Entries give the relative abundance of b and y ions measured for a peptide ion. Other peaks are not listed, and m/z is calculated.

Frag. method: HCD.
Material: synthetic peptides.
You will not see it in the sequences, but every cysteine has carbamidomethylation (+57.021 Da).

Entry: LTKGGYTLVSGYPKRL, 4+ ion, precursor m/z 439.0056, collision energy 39
[215.139, 14%] [b2]
[257.179, 22%] [y4^2]
[288.203, 7%] [y2]
[338.711, 7%] [y5^2]
[361.198, 3%] [b7^2]
[367.221, 6%] [y6^2]
[410.737, 36%] [y7^2]
[416.298, 12%] [y3]
[457.277, 2%] [b5]
[460.272, 12%] [y8^2]
[513.351, 100%] [y4]
[516.814, 1%] [y9^2]
[620.340, 15%] [b6]
[676.414, 7%] [y5]
[721.388, 7%] [b7]
[733.436, 29%] [y6]
[820.468, 65%] [y7]
[834.472, 1%] [b8]
[919.536, 17%] [y8]
[1032.620, 2%] [y9]

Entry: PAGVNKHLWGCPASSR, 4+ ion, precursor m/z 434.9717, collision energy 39
[169.097, 32%] [b2]
[175.119, 36%] [y1]
[226.119, 24%] [b3]
[259.140, 25%] [y5^2]
[262.151, 12%] [y2]
[325.187, 7%] [b4]
[349.183, 100%] [y3]
[352.696, 4%] [b7^2]
[354.194, 2%] [b10^3]
[409.238, 5%] [b8^2]
[420.220, 65%] [y4]
[439.230, 5%] [b5]
[502.277, 4%] [b9^2]
[517.273, 75%] [y5]
[530.788, 4%] [b10^2]
[567.325, 4%] [b6]
[610.803, 3%] [b11^2]
[704.384, 2%] [b7]
[734.325, 1%] [y7]
[817.468, 5%] [b8]

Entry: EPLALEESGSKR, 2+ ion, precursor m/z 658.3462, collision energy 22
[175.119, 15%] [y1]
[340.187, 10%] [b3]
[411.224, 13%] [b4]
[447.267, 9%] [y4]
[453.238, 11%] [y8^2]
[488.757, 13%] [y9^2]
[524.308, 27%] [b5]
[534.299, 29%] [y5]
[545.299, 40%] [y10^2]
[593.825, 91%] [y11^2]
[653.350, 13%] [b6]
[663.342, 41%] [y6]
[792.385, 100%] [y7]
[905.469, 62%] [y8]
[976.506, 44%] [y9]

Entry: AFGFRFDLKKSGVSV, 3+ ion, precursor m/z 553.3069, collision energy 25
[118.086, 6%] [y1]
[205.118, 18%] [y2]
[219.113, 12%] [b2]
[409.261, 100%] [y8^2]
[576.335, 6%] [y6]
[720.404, 82%] [y13^2]
[727.401, 29%] [b13^2]
[770.917, 18%] [b14^2]
[793.938, 12%] [y14^2]
[841.399, 35%] [b7]

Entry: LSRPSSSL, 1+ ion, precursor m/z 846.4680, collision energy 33
[201.123, 4%] [b2]
[306.166, 2%] [y3]
[357.224, 59%] [b3]
[393.198, 3%] [y4]
[490.251, 47%] [y5]
[628.341, 4%] [b6]
[646.352, 6%] [y6]
[715.373, 11%] [b7]
[733.384, 100%] [y7]

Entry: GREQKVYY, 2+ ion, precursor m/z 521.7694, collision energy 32
[182.081, 26%] [y1]
[214.130, 5%] [b2]
[300.167, 8%] [b5^2]
[343.172, 9%] [b3]
[345.145, 77%] [y2]
[349.701, 53%] [b6^2]
[431.233, 47%] [b7^2]
[471.231, 22%] [b4]
[572.308, 3%] [y4]
[599.326, 100%] [b5]
[698.394, 94%] [b6]
[861.458, 12%] [b7]

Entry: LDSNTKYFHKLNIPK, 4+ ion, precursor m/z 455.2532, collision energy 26
[147.113, 2%] [y1]
[229.118, 4%] [b2]
[244.166, 8%] [y2]
[356.739, 2%] [y6^2]
[425.269, 2%] [y7^2]
[498.803, 1%] [y8^2]
[501.621, 3%] [y12^3]
[530.631, 31%] [y13^3]
[568.974, 100%] [y14^3]
[580.335, 4%] [y9^2]
[584.377, 4%] [y5]
[617.814, 2%] [b10^2]
[644.382, 2%] [y10^2]
[694.906, 3%] [y11^2]
[712.472, 2%] [y6]
[731.378, 5%] [b12^2]
[751.928, 2%] [y12^2]

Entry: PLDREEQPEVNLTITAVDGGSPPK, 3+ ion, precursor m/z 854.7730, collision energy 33
[147.113, 10%] [y1]
[171.113, 4%] [y3^2]
[244.166, 19%] [y2]
[326.171, 17%] [b3]
[341.218, 100%] [y3]
[428.250, 8%] [y4]
[434.712, 16%] [b7^2]
[483.238, 13%] [b8^2]
[542.293, 16%] [y6]
[547.759, 37%] [b9^2]
[597.293, 12%] [b10^2]
[654.315, 18%] [b11^2]
[657.320, 15%] [y7]
[710.857, 6%] [b12^2]
[740.357, 20%] [b6]
[756.389, 17%] [y8]
[827.426, 22%] [y9]
[868.416, 82%] [b7]
[928.473, 45%] [y10]
[1041.557, 21%] [y11]
[1094.511, 35%] [b9]
[1142.605, 21%] [y12]
[1193.580, 18%] [b10]
[1307.623, 12%] [b11]
[1420.707, 5%] [b12]
[1521.754, 5%] [b13]

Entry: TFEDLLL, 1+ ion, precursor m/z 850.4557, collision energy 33
[245.186, 9%] [y2]
[249.123, 76%] [b2]
[378.166, 21%] [b3]
[493.193, 100%] [b4]
[606.277, 45%] [b5]
[719.361, 7%] [b6]